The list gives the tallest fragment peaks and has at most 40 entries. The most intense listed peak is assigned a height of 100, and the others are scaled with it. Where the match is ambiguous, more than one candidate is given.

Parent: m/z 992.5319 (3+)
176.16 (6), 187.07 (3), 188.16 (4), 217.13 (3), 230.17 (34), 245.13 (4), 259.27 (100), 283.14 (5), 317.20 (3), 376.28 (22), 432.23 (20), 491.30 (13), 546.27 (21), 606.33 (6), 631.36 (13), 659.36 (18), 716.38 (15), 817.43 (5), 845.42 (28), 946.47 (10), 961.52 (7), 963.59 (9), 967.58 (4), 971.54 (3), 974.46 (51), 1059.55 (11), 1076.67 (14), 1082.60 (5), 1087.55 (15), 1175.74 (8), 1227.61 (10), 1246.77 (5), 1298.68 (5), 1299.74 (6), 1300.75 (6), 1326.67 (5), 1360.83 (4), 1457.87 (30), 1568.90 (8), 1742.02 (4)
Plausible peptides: {"(tmt)-SDNIGEEIM(ox)GVQPNAVLK(tmt)DDK(tmt)": 0.90}
Modifications: a TMT 6/10/11-plex tag on the N-terminus, oxidation on M9, a TMT 6/10/11-plex tag on K18 and a TMT 6/10/11-plex tag on K21
Elemental formula: C119[13C]12H218N29[15N]3O43S
Error: -5.1 ppm
Cleavages seen: 18 of 20
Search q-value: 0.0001
Taxon: Bacillus subtilis
Precursor neutral mass: 2974.574 Da
Annotated peaks:
internal GE	187.07
intact tag	230.17
internal PNA	283.14
b1	317.20
y1	376.28
b2	432.23
y2	491.30
b3	546.27
y3	606.33
a4	631.36
b4	659.36
b5	716.38
a6	817.43
b6	845.42
a7	946.47
y4	963.59
b7	974.46
a8	1059.55
y5	1076.67
b8	1087.55
y6	1175.74
b10-CH4SO	1227.61
y7	1246.77
b11-CH4SO	1326.67
y8	1360.83
y9	1457.87
y10-NH3	1568.90
y12	1742.02

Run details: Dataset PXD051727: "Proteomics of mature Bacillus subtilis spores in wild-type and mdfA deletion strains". The sample under study is from Bacillus subtilis PY79. Experimental condition: strain: PY79; material: mature spores; extract: high pH reversed-phase peptide fraction; fraction: 3. Proteins were subjected to digestion with trypsin. Measured on Orbitrap Fusion.